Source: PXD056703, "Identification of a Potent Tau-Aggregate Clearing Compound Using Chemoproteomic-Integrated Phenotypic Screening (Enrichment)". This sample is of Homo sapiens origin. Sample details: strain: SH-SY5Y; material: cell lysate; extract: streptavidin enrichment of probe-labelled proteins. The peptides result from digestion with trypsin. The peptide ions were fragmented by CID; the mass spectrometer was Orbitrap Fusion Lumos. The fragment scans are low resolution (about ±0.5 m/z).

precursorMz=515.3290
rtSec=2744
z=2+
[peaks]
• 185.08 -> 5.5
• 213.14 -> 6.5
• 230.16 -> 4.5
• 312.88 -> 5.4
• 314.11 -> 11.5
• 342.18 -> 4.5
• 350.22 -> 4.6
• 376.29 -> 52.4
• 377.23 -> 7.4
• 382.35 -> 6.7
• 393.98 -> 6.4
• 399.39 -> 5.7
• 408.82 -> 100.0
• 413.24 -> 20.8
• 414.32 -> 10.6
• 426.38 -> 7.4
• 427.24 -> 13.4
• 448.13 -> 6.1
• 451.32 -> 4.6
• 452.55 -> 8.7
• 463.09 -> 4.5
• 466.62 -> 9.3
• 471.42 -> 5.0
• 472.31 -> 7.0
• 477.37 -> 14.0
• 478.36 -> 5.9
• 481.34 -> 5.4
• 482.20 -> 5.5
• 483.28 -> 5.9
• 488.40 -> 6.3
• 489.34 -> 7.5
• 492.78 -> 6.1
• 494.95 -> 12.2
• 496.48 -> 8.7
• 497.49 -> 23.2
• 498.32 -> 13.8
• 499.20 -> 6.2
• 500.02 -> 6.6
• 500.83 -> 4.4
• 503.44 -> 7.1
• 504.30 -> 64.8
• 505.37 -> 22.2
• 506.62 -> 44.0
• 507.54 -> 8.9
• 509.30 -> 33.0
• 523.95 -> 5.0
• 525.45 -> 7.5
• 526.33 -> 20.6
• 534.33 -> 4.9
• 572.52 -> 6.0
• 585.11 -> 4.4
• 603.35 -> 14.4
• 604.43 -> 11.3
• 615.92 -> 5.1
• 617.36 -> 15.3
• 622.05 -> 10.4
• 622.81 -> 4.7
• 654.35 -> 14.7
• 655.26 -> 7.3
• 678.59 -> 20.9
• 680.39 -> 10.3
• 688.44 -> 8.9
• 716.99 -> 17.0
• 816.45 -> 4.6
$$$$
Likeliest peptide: VLEAIQK(tmt) (0.95)
Theoretical neutral mass: 1028.6433 Da
Backbone bonds with an ion: 5 of 6
Source protein: Paired amphipathic helix protein Sin3a (SIN3A, Q96ST3)
Residues: 632-638
Measured neutral mass: 1028.643 Da
Stretches of unproven order: V1-L2
Fragment ions:
y1: 376.29
y2: 504.30
y3: 617.36
y4: 688.44
b2: 213.14
b3: 342.18
b4: 413.24
b5: 526.33
b6: 654.35
a2: 185.08
a3: 314.11
precursor-H2O^2: 506.62
y1 iso1: 377.23
y2 iso1: 505.37
b6 iso1: 655.26